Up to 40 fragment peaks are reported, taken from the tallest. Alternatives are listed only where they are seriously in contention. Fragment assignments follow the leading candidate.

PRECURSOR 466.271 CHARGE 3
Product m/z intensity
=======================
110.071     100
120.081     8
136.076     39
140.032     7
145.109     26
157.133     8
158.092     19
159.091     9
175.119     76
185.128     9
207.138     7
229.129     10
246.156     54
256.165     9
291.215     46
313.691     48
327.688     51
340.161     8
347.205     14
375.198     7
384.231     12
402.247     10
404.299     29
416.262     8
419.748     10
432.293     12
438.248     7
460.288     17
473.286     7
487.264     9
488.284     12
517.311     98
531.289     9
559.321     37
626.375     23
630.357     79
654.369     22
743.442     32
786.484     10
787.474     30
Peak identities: y1 at 175.119 | y3 at 375.198 | y4 at 488.284 | y5 at 559.321 | y6 at 630.357 | y7 at 743.442 | b1 at 246.156 | b2 at 347.205 | b3 at 460.288 | b4 at 517.311 | b5 at 654.369 | b5++ at 327.688 | b6++ at 384.231 | b7++ at 419.748 | y1-NH3 at 158.092 | y2-NH3 at 229.129 | a3 at 432.293 | a5 at 626.375 | int. LA-CO at 157.133 | int. LA at 185.128 | int. LAA at 256.165 | imm H at 110.071 | intact tag at 145.109
Top candidate: [iTRAQ4plex]-TTLGHLAAIEAR [near certain]
Monoisotopic mass: 1395.7956 Da
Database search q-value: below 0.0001
Protein: Coiled-coil domain containing 180 (Ccdc180, J3QNE4)
Species: Mus musculus
Precursor neutral mass: 1395.791 Da
Order not fixed by the main ion series: E10-A11

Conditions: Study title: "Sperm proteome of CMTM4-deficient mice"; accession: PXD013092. Sample species: Mus musculus. Experimental condition: material: sperm; itraq mix: Cmtm4 knockout and wild type. Protease for the digest: trypsin. Instrument | Q Exactive.